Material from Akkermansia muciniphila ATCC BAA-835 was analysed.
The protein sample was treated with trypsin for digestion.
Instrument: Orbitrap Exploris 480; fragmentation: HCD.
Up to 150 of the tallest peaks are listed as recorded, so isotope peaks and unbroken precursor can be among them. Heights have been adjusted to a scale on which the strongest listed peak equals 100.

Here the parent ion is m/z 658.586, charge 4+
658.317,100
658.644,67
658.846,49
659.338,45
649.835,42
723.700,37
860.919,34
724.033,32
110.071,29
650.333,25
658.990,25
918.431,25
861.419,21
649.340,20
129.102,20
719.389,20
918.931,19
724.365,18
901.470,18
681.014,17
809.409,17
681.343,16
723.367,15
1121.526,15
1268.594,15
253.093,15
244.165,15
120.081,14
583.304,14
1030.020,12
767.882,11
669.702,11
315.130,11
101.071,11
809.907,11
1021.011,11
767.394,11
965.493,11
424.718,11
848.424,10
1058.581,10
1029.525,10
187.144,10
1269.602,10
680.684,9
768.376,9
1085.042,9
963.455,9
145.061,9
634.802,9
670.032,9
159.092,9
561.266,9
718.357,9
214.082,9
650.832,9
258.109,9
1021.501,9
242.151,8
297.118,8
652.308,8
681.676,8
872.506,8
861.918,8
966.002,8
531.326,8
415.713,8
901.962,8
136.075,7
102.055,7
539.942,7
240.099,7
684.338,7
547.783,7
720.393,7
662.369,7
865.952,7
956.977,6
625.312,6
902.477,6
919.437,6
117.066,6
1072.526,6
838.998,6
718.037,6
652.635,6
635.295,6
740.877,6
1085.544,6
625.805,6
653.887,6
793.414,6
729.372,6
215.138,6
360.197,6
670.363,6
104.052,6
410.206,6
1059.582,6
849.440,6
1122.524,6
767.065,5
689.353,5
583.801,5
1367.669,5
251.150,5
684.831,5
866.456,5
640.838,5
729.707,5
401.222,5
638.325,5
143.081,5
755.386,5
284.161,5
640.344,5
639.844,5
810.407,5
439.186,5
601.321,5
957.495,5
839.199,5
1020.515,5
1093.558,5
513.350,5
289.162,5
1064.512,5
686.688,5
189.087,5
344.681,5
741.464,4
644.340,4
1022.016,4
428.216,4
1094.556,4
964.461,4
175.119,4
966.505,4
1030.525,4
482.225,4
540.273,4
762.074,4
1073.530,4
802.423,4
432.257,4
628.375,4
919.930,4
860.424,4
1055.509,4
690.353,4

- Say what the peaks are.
  y3 +REK (432.257) | y4 +V (531.326) | y5 +M (662.369) | y6 +G (719.389) | y6^2 (360.197) | y7 +E (848.424) | y7^2 (424.718) | y8 +D (963.455) | y8^2 (482.225) | y9 +T (1064.512) | y10 +G (1121.526) | y10^2 (561.266) | y11 +F (1268.594) | y11^2 (634.802) | y12 +V (1367.669) | y12^2 (684.338) | y13^2 +L (740.877) | y14^2 +H (809.409) | y14^3 (539.942) | y15^2 +I (865.952) | y16^2 +A (901.470) | y16^3 (601.321) | y17^2 +Q (965.493) | y18^2 +Q (1029.525) | y18^3 (686.688) | y19^2 +Q (1093.558) | y19^3 (729.372) | y20^3 +L (767.065) | b2 +GS (145.061) | b18^2 (956.977) | y1-18 (129.102) | y7-18^2 (415.713) | y11-18^2 (625.805) | y18-18^2 (1020.515) | y18-17^2 (1021.011) | y19-17^2 (1085.042) | b3-18 (214.082) | b4-18 (315.130) | b5-18 (428.216) | a2 (117.066) | imm(Q) (101.071) | imm(E) (102.055) | imm(M) (104.052) | imm(H) (110.071) | imm(F) (120.081) | y14^3 isotope (540.273) | y6 isotope (720.393) | y19^3 isotope (729.707) | y20^3 isotope (767.394) | y14^2 isotope (809.907) | y14^2 2nd isotope (810.407) | y15^2 isotope (866.456) | y8 isotope (964.461) | y17^2 isotope (966.002) | y17^2 2nd isotope (966.505) | y18^2 isotope (1030.020) | y18^2 2nd isotope (1030.525) | y19-17^2 isotope (1085.544) | y10 isotope (1122.524) | y11 isotope (1269.602)

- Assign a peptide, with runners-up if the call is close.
  GSSTLQQQAIHLVFGTDEGMVREK - 99%

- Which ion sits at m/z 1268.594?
  It is y11 at m/z 1268.594: the last 11 residues (FGTDEGMVREK), charge 1+.